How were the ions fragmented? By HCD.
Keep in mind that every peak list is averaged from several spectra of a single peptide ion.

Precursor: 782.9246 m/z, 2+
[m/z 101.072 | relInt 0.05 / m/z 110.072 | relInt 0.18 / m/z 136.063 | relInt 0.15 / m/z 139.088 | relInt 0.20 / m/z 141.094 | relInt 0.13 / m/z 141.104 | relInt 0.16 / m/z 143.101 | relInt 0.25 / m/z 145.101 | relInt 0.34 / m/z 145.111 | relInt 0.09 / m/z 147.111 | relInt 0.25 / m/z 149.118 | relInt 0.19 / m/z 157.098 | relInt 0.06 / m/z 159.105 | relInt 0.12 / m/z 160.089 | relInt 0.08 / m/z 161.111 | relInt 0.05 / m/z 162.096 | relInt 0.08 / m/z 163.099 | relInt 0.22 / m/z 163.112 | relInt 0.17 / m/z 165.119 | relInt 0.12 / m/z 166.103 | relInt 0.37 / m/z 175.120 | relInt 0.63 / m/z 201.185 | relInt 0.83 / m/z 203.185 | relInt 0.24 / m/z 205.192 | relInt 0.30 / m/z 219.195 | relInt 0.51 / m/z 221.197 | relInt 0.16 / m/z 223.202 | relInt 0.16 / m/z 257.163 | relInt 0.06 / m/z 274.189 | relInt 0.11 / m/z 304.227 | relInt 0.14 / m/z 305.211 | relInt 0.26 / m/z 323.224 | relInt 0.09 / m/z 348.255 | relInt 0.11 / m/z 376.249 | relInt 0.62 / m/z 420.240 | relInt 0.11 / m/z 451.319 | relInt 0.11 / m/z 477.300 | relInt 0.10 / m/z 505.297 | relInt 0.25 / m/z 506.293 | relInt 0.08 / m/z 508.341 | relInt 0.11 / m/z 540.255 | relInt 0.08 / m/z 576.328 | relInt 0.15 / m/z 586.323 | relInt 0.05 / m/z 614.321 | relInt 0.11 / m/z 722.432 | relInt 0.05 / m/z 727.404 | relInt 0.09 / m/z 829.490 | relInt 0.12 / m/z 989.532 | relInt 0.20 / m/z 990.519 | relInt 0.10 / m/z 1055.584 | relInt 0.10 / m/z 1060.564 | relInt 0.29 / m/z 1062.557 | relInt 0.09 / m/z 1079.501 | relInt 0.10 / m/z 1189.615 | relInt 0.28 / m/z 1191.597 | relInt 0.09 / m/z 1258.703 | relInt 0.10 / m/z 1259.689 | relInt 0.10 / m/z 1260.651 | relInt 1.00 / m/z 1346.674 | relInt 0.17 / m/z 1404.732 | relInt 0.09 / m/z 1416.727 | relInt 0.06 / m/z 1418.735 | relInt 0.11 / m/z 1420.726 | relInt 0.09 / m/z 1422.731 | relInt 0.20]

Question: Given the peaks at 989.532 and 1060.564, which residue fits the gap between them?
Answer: The two peaks differ by 71.032; this matches alanine (A), residue mass 71.037.

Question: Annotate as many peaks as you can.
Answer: 175.120: y1 +R, 274.189: y2 +V, 829.490: y8, 989.532: y9 +C[+57.0215], 1060.564: y10 +A, 1189.615: y11 +E, 376.249: b1 +[+304.2054]-A, 505.297: b2 +E, 576.328: b3 +A, 1079.501: b8, 257.163: y2-NH3, 586.323: y11-H2O^2, 348.255: a1, 477.300: a2, 101.072: Q immonium, 305.211: cleaved tag, 506.293: b2 13C, 990.519: y9 13C

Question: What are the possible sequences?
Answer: {"[+304.2054]-AEAC[+57.0215]GSQAVIVR": 0.99}

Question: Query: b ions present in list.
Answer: b1, b2, b3 and b8.

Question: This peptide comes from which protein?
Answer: Phosphoenolpyruvate-protein phosphotransferase (ptsI, P08839), residues 321 to 332.

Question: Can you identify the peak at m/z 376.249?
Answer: Ion: b1. m/z: 376.249. Corresponds to the first residue (A), charge 1+.

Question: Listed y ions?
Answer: y1, y2, y8, y9, y10 and y11.